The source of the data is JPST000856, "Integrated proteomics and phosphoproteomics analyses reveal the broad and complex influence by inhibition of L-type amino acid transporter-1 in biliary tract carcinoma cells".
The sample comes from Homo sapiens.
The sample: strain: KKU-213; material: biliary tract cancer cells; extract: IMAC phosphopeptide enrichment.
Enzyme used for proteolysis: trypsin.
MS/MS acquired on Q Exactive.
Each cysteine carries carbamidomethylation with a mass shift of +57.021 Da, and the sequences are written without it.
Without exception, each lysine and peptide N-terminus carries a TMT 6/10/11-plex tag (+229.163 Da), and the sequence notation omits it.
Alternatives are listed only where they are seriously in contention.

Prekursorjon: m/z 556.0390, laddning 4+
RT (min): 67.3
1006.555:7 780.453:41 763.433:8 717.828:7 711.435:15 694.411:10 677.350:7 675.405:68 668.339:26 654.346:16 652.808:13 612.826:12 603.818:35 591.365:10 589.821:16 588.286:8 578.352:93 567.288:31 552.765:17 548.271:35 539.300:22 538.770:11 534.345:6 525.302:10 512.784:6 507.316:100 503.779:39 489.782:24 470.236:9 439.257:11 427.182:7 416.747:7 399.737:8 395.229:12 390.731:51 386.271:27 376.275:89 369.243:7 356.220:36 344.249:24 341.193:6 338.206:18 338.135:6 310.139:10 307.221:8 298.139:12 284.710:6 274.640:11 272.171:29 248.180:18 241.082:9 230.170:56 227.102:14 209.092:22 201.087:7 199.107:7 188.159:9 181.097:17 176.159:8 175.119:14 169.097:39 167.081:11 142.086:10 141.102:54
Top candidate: RPLDS[+79.9663]PEAEELPAMK
ID confidence: high
Calculated monoisotopic mass: 2220.1267 Da
Mass error: +0.1 ppm
Intensity explained: 68%
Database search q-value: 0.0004
Organism: Homo sapiens
Measured neutral mass: 2220.127 Da
Order taken from the database: P2-D4, S5-E7, E10-L11
Assignments:
507.316	y2
578.352	y3
376.275	y1
675.405	y4
230.170	intact tag
141.102	internal PA-CO
390.731	b5-H3PO4++
780.453	b5-H3PO4
503.779	b7-H3PO4++
169.097	internal PA
356.220	b4++
603.818	b9-H3PO4++
386.271	b1
668.339	b10-H3PO4++
209.092	internal PE-H2O
539.300	b8-H3PO4++
338.206	y4++
552.765	b7++
711.435	b4
227.102	internal PE
652.808	b9++
298.139	internal PEA
439.257	b6-H3PO4++
694.411	b4-NH3
588.286	b8++
427.182	internal PEAE
201.087	internal EA
199.107	internal PE-CO
1006.555	b7-H3PO4